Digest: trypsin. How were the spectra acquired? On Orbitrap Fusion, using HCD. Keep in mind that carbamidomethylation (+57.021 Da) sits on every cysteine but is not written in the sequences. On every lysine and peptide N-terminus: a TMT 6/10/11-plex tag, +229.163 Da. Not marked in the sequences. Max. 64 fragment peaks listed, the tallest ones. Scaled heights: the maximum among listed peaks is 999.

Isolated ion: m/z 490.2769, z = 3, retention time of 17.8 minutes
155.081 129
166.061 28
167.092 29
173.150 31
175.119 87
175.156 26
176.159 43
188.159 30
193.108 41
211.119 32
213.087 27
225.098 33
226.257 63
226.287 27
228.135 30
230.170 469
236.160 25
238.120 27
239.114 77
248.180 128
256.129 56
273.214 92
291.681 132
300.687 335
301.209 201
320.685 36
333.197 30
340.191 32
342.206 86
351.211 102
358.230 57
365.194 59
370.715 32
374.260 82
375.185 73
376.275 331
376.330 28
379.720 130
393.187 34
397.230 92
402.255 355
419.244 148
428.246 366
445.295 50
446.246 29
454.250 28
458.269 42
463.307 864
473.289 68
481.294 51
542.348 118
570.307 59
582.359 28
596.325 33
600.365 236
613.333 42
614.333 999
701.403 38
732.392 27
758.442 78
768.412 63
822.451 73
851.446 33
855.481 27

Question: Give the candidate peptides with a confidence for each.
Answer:
  ATPDPGTHSK (0.99)

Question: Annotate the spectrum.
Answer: internal PG 155.08, internal TH-CO 211.12, internal PD 213.09, internal HS 225.10, cleaved tag 230.17, internal PGT-H2O 238.12, internal TH 239.11, internal PGT 256.13, a1 273.21, y3-H2O²⁺ 291.68, y3²⁺ 300.69, b1 301.21, y4-H2O²⁺ 342.21, y4²⁺ 351.21, y5-H2O²⁺ 370.72, a2 374.26, y1 376.28, y5²⁺ 379.72, internal PGTH 393.19, b2 402.26, y6-H2O²⁺ 419.24, y6²⁺ 428.25, y2-H2O 445.30, y2 463.31, b3-H2O 481.29, y3-H2O 582.36, b4-H2O 596.33, y3 600.37, b4 614.33, y4 701.40, y5 758.44, b6 768.41, b7-H2O 851.45, y6 855.48

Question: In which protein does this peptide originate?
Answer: G patch domain-containing protein 1 (GPATCH1, Q9BRR8), residues 401 to 410.